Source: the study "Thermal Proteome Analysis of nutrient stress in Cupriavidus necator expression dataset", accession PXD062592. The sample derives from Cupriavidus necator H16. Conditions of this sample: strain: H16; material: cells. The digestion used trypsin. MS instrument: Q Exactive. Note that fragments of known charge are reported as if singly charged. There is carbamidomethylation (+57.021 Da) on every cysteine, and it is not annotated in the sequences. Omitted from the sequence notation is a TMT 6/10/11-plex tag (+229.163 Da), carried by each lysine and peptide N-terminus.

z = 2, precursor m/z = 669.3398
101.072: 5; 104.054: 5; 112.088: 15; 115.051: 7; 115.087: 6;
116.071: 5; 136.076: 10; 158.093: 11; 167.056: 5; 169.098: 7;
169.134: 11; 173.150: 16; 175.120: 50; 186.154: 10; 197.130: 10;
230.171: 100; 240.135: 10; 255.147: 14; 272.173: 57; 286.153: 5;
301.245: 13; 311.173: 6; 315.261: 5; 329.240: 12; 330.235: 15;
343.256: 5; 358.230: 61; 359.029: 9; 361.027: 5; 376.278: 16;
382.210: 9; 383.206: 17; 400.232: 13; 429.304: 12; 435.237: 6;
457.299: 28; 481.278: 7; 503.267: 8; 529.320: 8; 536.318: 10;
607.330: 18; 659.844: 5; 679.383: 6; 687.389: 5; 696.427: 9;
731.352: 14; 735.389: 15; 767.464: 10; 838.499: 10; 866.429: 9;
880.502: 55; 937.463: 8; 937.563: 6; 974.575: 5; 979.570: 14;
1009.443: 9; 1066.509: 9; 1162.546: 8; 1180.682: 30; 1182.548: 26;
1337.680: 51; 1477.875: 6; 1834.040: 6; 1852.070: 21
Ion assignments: y1 +R = 175.120 | y2 +P = 272.173 | y6 = 731.352 | y8 +YD = 1009.443 | b1 +V = 329.240 | b3 +YD = 607.330 | b4 +Q = 735.389 | b5 +M = 866.429 | b6 +A = 937.463 | b7 +E = 1066.509 | y1-NH3 = 158.093 | y2-NH3 = 255.147 | y3-H2O = 383.206 | a1 = 301.245 | prec = 1337.680 | imm(Q) = 101.072 | imm(M) = 104.054 | imm(R-NH3) = 112.088 | imm(Y) = 136.076 | tag ion = 230.171
Possible sequences:
#1 VYDQMAEPR, 99%
Elemental formula: C55[13C]4H93N14[15N]O18S
Calculated mass: 1336.6648 Da
Cleavages seen: 7 of 8
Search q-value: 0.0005
Residues whose order the peaks leave open: Y2-D3